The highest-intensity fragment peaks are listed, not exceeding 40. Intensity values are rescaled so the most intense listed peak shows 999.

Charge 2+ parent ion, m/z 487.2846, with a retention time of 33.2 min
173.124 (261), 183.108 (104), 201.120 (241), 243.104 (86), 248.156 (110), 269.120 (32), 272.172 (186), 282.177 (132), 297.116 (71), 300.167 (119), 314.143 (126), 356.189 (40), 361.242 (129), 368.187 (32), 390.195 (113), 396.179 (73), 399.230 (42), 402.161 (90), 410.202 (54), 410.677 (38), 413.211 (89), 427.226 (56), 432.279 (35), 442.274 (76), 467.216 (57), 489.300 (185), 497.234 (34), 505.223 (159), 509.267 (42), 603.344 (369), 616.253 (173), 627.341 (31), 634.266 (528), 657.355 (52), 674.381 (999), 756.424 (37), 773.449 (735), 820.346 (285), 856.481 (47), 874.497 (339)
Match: VTVANGAITK
Certainty: very strong, 99%
Molecular formula: C42H76N12O14 | Calculated monoisotopic mass: 972.5604 Da | Share of listed intensity explained: 60% | Cleavages seen: 8 of 9 | Protein match: Phage particle protein (gp47, A9J7E3) | Precursor neutral mass: 972.555 Da
Annotated peaks: 674.381 is y7; 773.449 is y8; 603.344 is y6; 874.497 is y9; 173.124 is a2; 201.120 is b2; 489.300 is y5; 282.177 is b3-H2O; 361.242 is y3; 314.143 is internal ANGA; 248.156 is y2; 657.355 is y7-NH3; 856.481 is y9-H2O; 356.189 is internal NGAI; 756.424 is y8-NH3; 432.279 is y4

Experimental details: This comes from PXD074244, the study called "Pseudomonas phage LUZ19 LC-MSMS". The biological source of the sample is Pseudomonas phage LUZ19. Protein digestion was performed with trypsin. The measurements were made on impact II.